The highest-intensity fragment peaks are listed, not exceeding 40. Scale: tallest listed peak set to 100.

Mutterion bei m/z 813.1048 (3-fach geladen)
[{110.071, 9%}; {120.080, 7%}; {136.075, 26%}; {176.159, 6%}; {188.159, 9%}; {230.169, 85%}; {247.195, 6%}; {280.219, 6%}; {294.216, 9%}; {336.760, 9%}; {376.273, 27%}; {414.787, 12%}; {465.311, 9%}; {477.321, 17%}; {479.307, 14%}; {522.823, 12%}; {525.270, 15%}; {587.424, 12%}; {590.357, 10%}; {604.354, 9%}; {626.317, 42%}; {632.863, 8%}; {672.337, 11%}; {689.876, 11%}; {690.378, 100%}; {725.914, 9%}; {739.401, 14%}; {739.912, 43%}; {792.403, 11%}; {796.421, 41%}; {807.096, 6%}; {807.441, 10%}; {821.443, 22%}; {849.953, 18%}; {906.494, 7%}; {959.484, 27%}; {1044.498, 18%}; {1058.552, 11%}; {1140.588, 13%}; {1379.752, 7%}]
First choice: [TMT6plex]-K[TMT6plex]IQESYGDVYGIC[Methylthio]TK[TMT6plex]
Probability correct: 99%
Competing matches: -
Mods: a TMT 6/10/11-plex tag on the N-terminus, a TMT 6/10/11-plex tag on K1, methylthio (MMTS) blocking on C13 and a TMT 6/10/11-plex tag on K15 | Molecular formula: C100[13C]12H180N21[15N]3O31S2 | Explained intensity: 77% | Backbone bonds with an ion: 13 of 14 | Precursor neutral mass: 2436.293 Da | Order taken from the database: I2-Q3
Peak identities:
[{110.071, 9%} ?; {120.080, 7%} ?; {136.075, 26%} immonium Y; {176.159, 6%} ?; {188.159, 9%} ?; {230.169, 85%} whole tag; {247.195, 6%} ?; {280.219, 6%} ?; {294.216, 9%} b1(2+); {336.760, 9%} ?; {376.273, 27%} y1; {414.787, 12%} b3(2+); {465.311, 9%} ?; {477.321, 17%} y2; {479.307, 14%} b4(2+); {522.823, 12%} b5(2+); {525.270, 15%} ?; {587.424, 12%} b1; {590.357, 10%} ?; {604.354, 9%} b6(2+); {626.317, 42%} y3; {632.863, 8%} b7(2+); {672.337, 11%} ?; {689.876, 11%} ?; {690.378, 100%} b8(2+); {725.914, 9%} ?; {739.401, 14%} y4; {739.912, 43%} b9(2+); {792.403, 11%} ?; {796.421, 41%} y5; {807.096, 6%} precursor-H2O(3+); {807.441, 10%} ?; {821.443, 22%} b10(2+); {849.953, 18%} b11(2+); {906.494, 7%} b12(2+); {959.484, 27%} y6; {1044.498, 18%} ?; {1058.552, 11%} y7; {1140.588, 13%} ?; {1379.752, 7%} b8]

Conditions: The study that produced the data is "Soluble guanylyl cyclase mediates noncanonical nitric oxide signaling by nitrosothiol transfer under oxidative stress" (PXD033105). Organisms in this study: Mus musculus and Rattus norvegicus. Digest: trypsin. For these measurements the instrument was Q Exactive HF.